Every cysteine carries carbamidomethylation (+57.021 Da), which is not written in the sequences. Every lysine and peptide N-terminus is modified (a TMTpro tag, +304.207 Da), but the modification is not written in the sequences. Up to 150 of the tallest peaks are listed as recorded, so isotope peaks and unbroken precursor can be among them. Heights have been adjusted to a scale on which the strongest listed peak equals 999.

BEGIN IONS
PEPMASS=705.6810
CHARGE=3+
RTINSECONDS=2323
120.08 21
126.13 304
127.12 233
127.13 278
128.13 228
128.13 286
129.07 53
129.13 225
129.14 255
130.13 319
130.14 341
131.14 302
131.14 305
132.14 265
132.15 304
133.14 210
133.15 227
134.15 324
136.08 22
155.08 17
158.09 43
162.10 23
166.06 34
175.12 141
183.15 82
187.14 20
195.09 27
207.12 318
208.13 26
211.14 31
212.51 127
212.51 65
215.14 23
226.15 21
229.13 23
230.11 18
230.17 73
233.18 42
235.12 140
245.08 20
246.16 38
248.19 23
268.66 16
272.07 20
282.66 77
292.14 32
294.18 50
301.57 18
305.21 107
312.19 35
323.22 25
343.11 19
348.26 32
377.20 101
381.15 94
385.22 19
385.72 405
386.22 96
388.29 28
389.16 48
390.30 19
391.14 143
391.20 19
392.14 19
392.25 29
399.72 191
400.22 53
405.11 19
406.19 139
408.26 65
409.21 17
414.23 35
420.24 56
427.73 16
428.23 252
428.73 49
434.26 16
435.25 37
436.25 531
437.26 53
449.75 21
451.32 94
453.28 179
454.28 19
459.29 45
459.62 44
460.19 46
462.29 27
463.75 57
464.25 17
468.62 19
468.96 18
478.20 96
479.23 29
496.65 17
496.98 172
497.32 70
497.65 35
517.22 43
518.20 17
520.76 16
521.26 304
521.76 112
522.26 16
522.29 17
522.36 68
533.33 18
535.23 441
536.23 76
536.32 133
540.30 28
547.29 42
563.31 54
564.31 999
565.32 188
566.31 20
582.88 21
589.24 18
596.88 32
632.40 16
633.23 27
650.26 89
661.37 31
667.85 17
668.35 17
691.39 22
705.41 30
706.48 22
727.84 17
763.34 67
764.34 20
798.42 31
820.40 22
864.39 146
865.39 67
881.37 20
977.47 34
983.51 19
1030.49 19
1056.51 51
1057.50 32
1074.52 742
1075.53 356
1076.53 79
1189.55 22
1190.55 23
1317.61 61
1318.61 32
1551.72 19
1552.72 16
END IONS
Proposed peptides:
  MQPHGADPLTLDECAR (confidence 0.99)
Modified residues: only the fixed ones; Molecular formula: C82[13C]7H144N24[15N]2O29S2; Monoisotopic mass: 2114.0209 Da; Precursor mass error: +0.1 ppm; Matched intensity: 80%; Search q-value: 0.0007; Protein match: Tuftelin-interacting protein 11 (Tfip11, Q5U2Y6); Measured neutral mass: 2114.021 Da; Residues the ladder does not order: none
Peak labels: 175.12 = y1 | 246.16 = y2 | 406.19 = y3 | 535.23 = y4 | 650.26 = y5 | 763.34 = y6 | 864.39 = y7 | 977.47 = y8 | 1074.52 = y9 | 1189.55 = y10 | 1317.61 = y12 | 727.84 = y13++ | 1551.72 = y14 | 436.25 = b1 | 564.31 = b2 | 661.37 = b3 | 798.42 = b4 | 399.72 = b4++ | 428.23 = b5++ | 463.75 = b6++ | 521.26 = b7++ | 158.09 = y1-NH3 | 229.13 = y2-NH3 | 389.16 = y3-NH3 | 517.22 = y4-H2O | 518.20 = y4-NH3 | 633.23 = y5-NH3 | 1056.51 = y9-H2O | 1057.50 = y9-NH3 | 547.29 = b2-NH3 | 391.20 = b4-NH3++ | 667.85 = b10-H2O++ | 408.26 = a1 | 536.32 = a2 | 129.07 = internal-GA | 183.15 = internal-PL-CO | 187.14 = internal-LT-CO | 195.09 = internal-HG | 207.12 = internal-PH-CO | 211.14 = internal-PL | 215.14 = internal-LT | 235.12 = internal-PH | 245.08 = internal-DE | 292.14 = internal-PHG | 294.18 = internal-PLT-H2O | 312.19 = internal-PLT | 381.15 = internal-HGAD | 405.11 = internal-DEC | 478.20 = internal-PHGAD | 540.30 = internal-PLTLD | 305.21 = intact tag | 126.13 = reporter ion | 127.12 = reporter ion | 127.13 = reporter ion | 128.13 = reporter ion | 128.13 = reporter ion | 129.13 = reporter ion | 129.14 = reporter ion | 130.13 = reporter ion | 130.14 = reporter ion | 131.14 = reporter ion | 131.14 = reporter ion | 132.14 = reporter ion | 132.15 = reporter ion | 133.14 = reporter ion | 133.15 = reporter ion | 134.15 = reporter ion | 208.13 = internal-PH-CO isotope | 400.22 = b4++ isotope | 428.73 = b5++ isotope | 437.26 = b1 isotope | 464.25 = b6++ isotope | 521.76 = b7++ isotope | 522.26 = b7++ 2nd isotope | 536.23 = y4 isotope | 565.32 = b2 isotope | 668.35 = b10-H2O++ isotope | 764.34 = y6 isotope | 865.39 = y7 isotope | 1075.53 = y9 isotope | 1076.53 = y9 2nd isotope | 1190.55 = y10 isotope | 1318.61 = y12 isotope | 1552.72 = y14 isotope

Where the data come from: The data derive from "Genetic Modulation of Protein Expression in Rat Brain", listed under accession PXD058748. The sample was taken from Rattus norvegicus. Conditions of this sample: material: whole brain. Cleaved with trypsin. Measured on Orbitrap Fusion (HCD).